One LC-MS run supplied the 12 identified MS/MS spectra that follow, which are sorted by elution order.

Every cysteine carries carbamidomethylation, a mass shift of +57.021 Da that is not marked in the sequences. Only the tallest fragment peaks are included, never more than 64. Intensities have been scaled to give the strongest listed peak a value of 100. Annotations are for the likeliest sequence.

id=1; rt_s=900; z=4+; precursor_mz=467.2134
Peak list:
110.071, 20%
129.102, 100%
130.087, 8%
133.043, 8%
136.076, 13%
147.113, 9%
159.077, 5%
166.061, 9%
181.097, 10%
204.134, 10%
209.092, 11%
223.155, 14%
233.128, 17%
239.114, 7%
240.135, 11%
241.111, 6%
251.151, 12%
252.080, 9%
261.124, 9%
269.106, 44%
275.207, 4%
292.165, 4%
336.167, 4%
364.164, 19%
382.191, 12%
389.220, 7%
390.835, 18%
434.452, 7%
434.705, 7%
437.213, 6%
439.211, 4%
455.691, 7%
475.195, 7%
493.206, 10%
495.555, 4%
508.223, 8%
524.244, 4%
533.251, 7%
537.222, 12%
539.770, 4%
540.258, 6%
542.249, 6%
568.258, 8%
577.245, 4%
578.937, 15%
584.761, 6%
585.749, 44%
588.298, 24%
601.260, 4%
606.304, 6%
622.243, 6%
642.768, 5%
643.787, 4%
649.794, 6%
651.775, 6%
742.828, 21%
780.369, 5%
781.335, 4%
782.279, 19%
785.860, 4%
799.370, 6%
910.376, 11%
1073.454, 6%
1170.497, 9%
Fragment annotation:
ion	m/z
y1	147.113
y2	204.134
y3	364.164
y4	493.206
y6	782.279
y7	910.376
y7^2	455.691
y8^2	537.222
y9	1170.497
y9^2	585.749
y9^3	390.835
y10^2	649.794
y12^2	742.828
y12^3	495.555
y13^2	799.370
y13^3	533.251
y14^3	578.937
y14^4	434.452
b2	269.106
b3	382.191
b4	439.211
b5	568.258
y1-18	129.102
y1-17	130.087
y4-18	475.195
a2	241.111
a5	540.258
int(HI-28)	223.155
int(PY-28)	233.128
int(HI)	251.151
int(PY)	261.124
int(YK)	292.165
int(KPY)	389.220
int(HIGE)	437.213
immonium H	110.071
immonium C(cam)	133.043
immonium Y	136.076
y14^4 iso1	434.705
ID: MHIGEKPYKCEECGK - very high, 99%

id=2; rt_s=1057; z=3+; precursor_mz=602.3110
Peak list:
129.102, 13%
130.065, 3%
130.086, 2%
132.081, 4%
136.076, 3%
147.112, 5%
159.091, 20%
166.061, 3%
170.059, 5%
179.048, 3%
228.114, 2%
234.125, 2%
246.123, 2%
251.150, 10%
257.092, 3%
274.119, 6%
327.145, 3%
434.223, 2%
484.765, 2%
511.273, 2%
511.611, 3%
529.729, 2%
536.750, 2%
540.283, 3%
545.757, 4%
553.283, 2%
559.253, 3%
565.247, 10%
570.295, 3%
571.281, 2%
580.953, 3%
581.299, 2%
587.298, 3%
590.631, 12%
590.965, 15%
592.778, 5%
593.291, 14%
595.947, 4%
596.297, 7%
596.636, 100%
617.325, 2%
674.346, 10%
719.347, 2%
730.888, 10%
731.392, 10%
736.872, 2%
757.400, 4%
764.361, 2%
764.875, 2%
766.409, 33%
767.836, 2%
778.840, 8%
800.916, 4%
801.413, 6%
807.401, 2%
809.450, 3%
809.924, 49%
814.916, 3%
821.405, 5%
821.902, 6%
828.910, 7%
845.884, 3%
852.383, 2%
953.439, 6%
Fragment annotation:
ion	m/z
y1	147.112
y4	434.223
y5	571.281
y8^2	484.765
y10^2	617.325
y11^2	674.346
y12^2	730.888
y13^2	766.409
y13^3	511.273
y14^2	809.924
y14^3	540.283
b2	274.119
b12^2	736.872
y1-18	129.102
y1-17	130.086
y13-18^2	757.400
y14-18^2	800.916
y14-17^2	801.413
b3-18	327.145
b14-17^2	821.405
a2	246.123
precursor-18^3	596.297
precursor-17^3	596.636
int(LH)	251.150
immonium W	159.091
y13^3 iso1	511.611
y12^2 iso1	731.392
b14-17^2 iso1	821.902
ID: WSALNQHQRLHTGEK - very high, 99%

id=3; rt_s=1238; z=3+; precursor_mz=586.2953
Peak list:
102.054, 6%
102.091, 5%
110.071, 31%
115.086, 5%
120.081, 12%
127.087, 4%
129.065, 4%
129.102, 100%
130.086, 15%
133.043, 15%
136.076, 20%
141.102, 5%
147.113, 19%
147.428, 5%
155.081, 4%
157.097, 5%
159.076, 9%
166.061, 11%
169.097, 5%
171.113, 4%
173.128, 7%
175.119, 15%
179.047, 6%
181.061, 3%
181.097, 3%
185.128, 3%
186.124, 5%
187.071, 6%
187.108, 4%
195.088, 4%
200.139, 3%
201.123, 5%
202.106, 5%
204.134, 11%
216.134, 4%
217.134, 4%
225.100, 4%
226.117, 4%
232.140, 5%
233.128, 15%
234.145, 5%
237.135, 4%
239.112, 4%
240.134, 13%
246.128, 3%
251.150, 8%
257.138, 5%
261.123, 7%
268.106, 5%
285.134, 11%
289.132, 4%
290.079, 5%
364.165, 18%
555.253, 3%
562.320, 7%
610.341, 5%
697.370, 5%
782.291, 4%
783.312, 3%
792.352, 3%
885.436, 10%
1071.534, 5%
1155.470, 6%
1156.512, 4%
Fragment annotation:
ion	m/z
y1	175.119
y5	610.341
y6	697.370
y8	885.436
y10	1071.534
b2	285.134
b4-18	555.253
a2	257.138
immonium H	110.071
immonium F	120.081
immonium C(cam)	133.043
ID: FHKCLSVGMSHNAIR - high, 90%

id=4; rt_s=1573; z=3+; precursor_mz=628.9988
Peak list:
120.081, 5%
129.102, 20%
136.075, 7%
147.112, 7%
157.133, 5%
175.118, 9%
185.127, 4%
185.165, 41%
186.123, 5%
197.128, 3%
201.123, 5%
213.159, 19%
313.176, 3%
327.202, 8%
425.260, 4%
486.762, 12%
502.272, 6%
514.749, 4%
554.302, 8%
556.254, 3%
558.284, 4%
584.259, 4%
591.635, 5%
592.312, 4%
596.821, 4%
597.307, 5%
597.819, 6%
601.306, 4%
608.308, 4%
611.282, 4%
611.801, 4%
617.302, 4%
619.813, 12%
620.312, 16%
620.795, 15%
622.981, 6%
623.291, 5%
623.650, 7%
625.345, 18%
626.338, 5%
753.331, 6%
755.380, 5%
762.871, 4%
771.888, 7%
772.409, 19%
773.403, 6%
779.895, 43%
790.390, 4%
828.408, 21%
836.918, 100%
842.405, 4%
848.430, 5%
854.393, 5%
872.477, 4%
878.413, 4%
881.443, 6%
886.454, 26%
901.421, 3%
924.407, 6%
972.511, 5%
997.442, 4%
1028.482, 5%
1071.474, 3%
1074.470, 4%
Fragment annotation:
ion	m/z
y1	175.118
y3	425.260
y4	554.302
y5	625.345
y5^2	313.176
y6	772.409
y12^2	779.895
y13^2	836.918
y13^3	558.284
y14^2	886.454
b2	213.159
b3	327.202
y5-17	608.308
y6-17	755.380
y13-17^2	828.408
a2	185.165
immonium F	120.081
immonium Y	136.075
ID: IVNPRYQNQFAEIHR - very high, 99%

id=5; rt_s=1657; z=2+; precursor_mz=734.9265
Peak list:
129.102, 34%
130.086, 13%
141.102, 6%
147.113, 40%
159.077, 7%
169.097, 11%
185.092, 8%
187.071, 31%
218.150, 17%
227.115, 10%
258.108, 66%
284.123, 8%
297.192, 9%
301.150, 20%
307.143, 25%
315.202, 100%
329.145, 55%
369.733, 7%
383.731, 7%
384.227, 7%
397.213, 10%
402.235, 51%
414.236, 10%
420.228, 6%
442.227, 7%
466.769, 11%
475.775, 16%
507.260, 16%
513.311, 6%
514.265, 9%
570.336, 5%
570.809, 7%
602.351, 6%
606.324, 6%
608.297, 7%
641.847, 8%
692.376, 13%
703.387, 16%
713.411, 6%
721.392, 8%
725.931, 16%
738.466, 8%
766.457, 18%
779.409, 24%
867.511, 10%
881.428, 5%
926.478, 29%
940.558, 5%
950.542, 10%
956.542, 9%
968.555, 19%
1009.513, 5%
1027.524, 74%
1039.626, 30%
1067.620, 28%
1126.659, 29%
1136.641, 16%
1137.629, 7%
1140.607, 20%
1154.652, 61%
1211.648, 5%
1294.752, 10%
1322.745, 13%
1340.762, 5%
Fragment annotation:
ion	m/z
y1	147.113
y2	218.150
y3	315.202
y4	402.235
y6	602.351
y10	956.542
b5	513.311
b6	570.336
b8	766.457
b8^2	383.731
b9	867.511
b10	968.555
b11	1067.620
b12	1154.652
b14	1322.745
y1-18	129.102
y1-17	130.086
y3-18	297.192
y4-18	384.227
b2-17	227.115
b10-18	950.542
b10-18^2	475.775
b12-18	1136.641
b12-17	1137.629
a8	738.466
a10	940.558
a11	1039.626
a12	1126.659
a14	1294.752
int(PA-28)	141.102
int(PA)	169.097
int(SP)	185.092
ID: SRLGVGPVTTVSPAK - very high, 99%

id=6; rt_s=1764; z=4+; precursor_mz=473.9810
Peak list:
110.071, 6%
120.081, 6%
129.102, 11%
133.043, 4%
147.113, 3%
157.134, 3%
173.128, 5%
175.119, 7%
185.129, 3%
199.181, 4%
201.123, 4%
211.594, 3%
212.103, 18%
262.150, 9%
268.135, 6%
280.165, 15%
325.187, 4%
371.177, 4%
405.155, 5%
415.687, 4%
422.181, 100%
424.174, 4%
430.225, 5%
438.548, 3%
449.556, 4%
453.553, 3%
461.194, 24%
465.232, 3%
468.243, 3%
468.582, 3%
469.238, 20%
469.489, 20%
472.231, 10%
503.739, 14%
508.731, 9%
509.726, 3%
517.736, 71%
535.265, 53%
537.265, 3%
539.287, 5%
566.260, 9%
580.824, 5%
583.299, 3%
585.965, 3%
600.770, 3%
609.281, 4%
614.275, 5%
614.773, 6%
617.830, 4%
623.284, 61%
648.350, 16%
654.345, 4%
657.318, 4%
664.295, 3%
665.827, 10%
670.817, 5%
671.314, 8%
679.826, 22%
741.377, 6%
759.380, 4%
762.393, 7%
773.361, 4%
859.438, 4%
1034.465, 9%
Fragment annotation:
ion	m/z
y1	175.119
y2	262.150
y3	422.181
y3^2	211.594
y4	535.265
y4^2	268.135
y5	648.350
y6	762.393
y7	859.438
y7^2	430.225
b5	664.295
b7^2	461.194
b8	1034.465
b8^2	517.736
b9^2	566.260
b10^2	623.284
b11^2	679.826
b11^3	453.553
y3-17	405.155
b8-18^2	508.731
b10-18^2	614.275
b10-17^2	614.773
b11-18^2	670.817
b11-17^2	671.314
int(PN)	212.103
int(LPN)	325.187
int(PCL)	371.177
immonium H	110.071
immonium C(cam)	133.043
ID: KHHTCPCLPNLLCSR - very high, 99%

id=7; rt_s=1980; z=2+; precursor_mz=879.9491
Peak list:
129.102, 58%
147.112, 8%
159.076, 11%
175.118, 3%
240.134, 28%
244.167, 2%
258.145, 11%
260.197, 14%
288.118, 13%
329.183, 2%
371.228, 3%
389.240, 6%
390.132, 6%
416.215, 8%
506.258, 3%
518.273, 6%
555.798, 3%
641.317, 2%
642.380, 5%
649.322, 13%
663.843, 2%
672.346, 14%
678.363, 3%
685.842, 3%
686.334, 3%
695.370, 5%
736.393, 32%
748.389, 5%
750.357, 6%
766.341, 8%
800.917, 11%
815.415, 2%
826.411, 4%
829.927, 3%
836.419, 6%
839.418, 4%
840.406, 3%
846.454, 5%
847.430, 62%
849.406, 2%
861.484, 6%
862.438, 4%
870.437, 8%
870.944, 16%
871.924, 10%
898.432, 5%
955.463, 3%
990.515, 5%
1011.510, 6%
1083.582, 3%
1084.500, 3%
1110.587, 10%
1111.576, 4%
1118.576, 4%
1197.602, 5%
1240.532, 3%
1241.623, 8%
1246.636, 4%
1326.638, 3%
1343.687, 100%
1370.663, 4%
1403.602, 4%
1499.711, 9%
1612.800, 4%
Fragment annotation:
ion	m/z
y1	147.112
y2	260.197
y3	389.240
y5	649.322
y6	748.389
y7	861.484
y8	990.515
y9	1118.576
y10	1246.636
y11	1343.687
y11^2	672.346
y12^2	736.393
y13^2	800.917
b2	159.076
b3	288.118
b4	416.215
b6	641.317
b8	898.432
b9	1011.510
b9^2	506.258
b10	1110.587
b10^2	555.798
b11	1241.623
b12	1370.663
b12^2	685.842
b13	1499.711
b13^2	750.357
b14	1612.800
y1-18	129.102
y3-18	371.228
y11-17^2	663.843
a8	870.437
precursor-18^2	870.944
int(EK-18)	240.134
int(EK)	258.145
int(AEK)	329.183
int(MEE)	390.132
int(PQQELV)	695.370
ID: SAEKPQQELVMEELK - very high, 99%

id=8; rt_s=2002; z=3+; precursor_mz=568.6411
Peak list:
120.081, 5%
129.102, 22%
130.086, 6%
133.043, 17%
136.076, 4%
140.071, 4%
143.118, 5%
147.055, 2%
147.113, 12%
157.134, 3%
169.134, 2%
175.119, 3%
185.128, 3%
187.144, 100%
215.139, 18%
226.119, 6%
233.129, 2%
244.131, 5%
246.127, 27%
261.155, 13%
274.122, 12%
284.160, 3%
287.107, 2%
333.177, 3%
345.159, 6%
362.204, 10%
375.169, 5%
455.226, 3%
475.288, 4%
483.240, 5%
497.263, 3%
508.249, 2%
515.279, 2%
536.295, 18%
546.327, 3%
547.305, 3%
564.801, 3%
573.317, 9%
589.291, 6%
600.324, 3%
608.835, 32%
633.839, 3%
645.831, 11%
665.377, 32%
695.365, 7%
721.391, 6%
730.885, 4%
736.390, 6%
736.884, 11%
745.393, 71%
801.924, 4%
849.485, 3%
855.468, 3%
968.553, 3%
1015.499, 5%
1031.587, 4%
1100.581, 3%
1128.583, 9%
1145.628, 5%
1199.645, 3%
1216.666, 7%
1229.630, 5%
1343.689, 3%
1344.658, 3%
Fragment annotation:
ion	m/z
y1	147.113
y2	261.155
y3	362.204
y4	475.288
y5	546.327
y9	1031.587
y10	1145.628
y10^2	573.317
y11	1216.666
y11^2	608.835
y12^2	665.377
y13^2	745.393
y13^3	497.263
b2	215.139
b3	375.169
b11	1229.630
y1-18	129.102
y1-17	130.086
y2-17	244.131
y10-17^2	564.801
y11-17	1199.645
y11-17^2	600.324
y13-18^2	736.390
y13-17^2	736.884
a2	187.144
int(LA-28)	157.134
int(LA)	185.128
int(LC-28)	246.127
int(LC)	274.122
int(CLA)	345.159
immonium C(cam)	133.043
ID: TLCLANSERIALTNK - very high, 99%

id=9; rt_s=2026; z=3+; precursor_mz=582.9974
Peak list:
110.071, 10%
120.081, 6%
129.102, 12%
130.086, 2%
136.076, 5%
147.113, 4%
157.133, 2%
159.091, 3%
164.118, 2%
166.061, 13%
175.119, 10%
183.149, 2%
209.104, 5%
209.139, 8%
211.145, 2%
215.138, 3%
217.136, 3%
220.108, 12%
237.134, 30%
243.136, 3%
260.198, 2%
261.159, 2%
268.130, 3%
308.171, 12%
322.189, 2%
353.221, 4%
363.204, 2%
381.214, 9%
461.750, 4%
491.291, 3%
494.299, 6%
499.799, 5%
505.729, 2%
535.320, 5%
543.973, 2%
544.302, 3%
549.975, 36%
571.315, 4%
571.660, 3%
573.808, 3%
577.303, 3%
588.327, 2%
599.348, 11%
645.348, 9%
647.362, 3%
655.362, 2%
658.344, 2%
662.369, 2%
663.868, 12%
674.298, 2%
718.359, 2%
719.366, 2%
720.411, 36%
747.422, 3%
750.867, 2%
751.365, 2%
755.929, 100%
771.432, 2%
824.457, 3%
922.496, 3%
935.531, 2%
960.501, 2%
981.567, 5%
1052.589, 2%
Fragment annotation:
ion	m/z
y1	175.119
y8^2	499.799
y9^2	535.320
y10^2	599.348
y11^2	663.868
y12^2	720.411
y13^2	755.929
y14^2	824.457
y14^3	549.975
b2	237.134
b3	308.171
y5-17	658.344
y6-17	771.432
y8-17	981.567
y8-17^2	491.291
y11-17^2	655.362
y13-17^2	747.422
a2	209.139
int(PI-28)	183.149
int(HA)	209.104
int(PI)	211.145
int(LE-28)	215.138
int(LE)	243.136
int(HAL)	322.189
immonium H	110.071
ID: VHALEQAPILCRALR - very high, 99%

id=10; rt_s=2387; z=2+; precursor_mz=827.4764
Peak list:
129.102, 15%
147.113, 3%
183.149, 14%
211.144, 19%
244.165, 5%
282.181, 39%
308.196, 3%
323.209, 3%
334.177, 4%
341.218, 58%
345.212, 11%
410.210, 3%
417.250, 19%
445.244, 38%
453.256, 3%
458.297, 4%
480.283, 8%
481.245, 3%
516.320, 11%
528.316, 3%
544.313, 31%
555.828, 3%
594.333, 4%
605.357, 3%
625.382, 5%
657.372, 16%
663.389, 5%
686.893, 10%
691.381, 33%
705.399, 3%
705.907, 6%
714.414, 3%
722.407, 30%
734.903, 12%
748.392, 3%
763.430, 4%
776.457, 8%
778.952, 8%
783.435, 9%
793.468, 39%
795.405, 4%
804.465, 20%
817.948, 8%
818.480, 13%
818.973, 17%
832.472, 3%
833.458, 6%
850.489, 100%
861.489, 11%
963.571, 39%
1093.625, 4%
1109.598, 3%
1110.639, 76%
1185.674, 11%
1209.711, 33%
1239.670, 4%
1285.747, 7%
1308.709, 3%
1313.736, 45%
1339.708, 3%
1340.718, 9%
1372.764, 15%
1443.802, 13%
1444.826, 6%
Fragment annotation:
ion	m/z
y1	147.113
y2	244.165
y3	341.218
y5	625.382
y7	793.468
y8	850.489
y9	963.571
y10	1110.639
y10^2	555.828
y11	1209.711
y11^2	605.357
y12	1372.764
y12^2	686.893
y13	1443.802
y13^2	722.407
y14^2	778.952
b2	211.144
b3	282.181
b4	445.244
b5	544.313
b6	691.381
b7	804.465
b8	861.489
b11	1185.674
b12	1313.736
b12^2	657.372
y1-18	129.102
y3-18	323.209
y8-17	833.458
y10-17	1093.625
a2	183.149
a4	417.250
a5	516.320
a6	663.389
a12	1285.747
precursor-18^2	818.480
precursor-17^2	818.973
int(AYV)	334.177
int(YVF)	410.210
int(PARQ)	453.256
int(AYVF)	481.245
ID: PLAYVFLGPARQPPK - very high, 99%

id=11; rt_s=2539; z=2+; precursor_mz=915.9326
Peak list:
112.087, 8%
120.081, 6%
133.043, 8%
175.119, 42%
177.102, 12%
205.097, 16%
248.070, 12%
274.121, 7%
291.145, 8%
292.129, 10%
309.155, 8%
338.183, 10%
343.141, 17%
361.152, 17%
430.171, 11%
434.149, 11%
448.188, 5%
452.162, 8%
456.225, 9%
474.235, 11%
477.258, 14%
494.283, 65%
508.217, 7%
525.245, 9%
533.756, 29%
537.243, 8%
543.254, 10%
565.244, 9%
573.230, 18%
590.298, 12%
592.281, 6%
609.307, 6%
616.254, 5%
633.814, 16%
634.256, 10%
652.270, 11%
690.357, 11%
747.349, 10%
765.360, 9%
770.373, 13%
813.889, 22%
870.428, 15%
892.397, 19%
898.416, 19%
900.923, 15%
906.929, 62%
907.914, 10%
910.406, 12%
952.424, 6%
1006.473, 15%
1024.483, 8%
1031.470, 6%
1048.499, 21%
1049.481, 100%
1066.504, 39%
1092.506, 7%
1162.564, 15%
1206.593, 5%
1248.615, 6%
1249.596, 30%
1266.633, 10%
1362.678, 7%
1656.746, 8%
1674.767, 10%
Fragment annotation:
ion	m/z
y1	175.119
y3	494.283
y4	609.307
y8	1066.504
y8^2	533.756
y9^2	590.298
y10	1266.633
y10^2	633.814
y11^2	690.357
y12^2	770.373
y13^2	813.889
b2	205.097
b3	292.129
b4	452.162
b5	565.244
b6	652.270
b7	765.360
b14	1656.746
y3-17	477.258
y4-17	592.281
y7-17	952.424
y8-18	1048.499
y8-17	1049.481
y8-17^2	525.245
y9-17	1162.564
y10-18	1248.615
y10-17	1249.596
y11-17	1362.678
b3-18	274.121
b4-18	434.149
b7-18	747.349
a2	177.102
precursor-18^2	906.929
int(SC)	248.070
int(SCL-18)	343.141
int(SCL)	361.152
int(SCLS)	448.188
int(CLSL)	474.235
int(PSSWD)	573.230
immonium R-17	112.087
immonium F	120.081
immonium C(cam)	133.043
ID: GFSCLSLPSSWDYRR - very high, 99%

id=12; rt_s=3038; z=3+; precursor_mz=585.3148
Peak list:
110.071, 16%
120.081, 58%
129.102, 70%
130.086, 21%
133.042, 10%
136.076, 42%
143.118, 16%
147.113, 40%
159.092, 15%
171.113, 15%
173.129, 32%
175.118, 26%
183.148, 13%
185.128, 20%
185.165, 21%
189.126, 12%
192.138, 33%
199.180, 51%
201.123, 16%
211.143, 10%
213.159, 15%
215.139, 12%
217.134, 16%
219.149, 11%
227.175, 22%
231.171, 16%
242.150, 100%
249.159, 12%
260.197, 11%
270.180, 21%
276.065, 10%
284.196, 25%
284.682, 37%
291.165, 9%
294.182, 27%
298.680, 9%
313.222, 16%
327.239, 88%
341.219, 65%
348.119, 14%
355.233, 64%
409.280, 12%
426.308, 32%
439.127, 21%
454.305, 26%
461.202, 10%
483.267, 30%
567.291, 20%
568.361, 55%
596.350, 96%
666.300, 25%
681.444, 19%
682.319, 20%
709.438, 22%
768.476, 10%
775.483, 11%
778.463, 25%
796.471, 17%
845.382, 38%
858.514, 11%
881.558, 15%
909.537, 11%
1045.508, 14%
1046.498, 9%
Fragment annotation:
ion	m/z
y1	147.113
y2	294.182
y4	567.291
y5	682.319
y6	845.382
y8	1045.508
b5	483.267
b6	596.350
b6^2	298.680
b7	709.438
b8	796.471
b9	909.537
y1-18	129.102
y1-17	130.086
b8-18	778.463
a6	568.361
a7	681.444
a8	768.476
a9	881.558
int(GII)	284.196
int(YDC)	439.127
immonium F	120.081
immonium C(cam)	133.042
immonium Y	136.076
ID: PARTGIISLYDCIFK - very high, 99%

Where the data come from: Sample conditions: run type: standard. The data were collected using HCD fragmentation. The sample consists of synthetic peptides.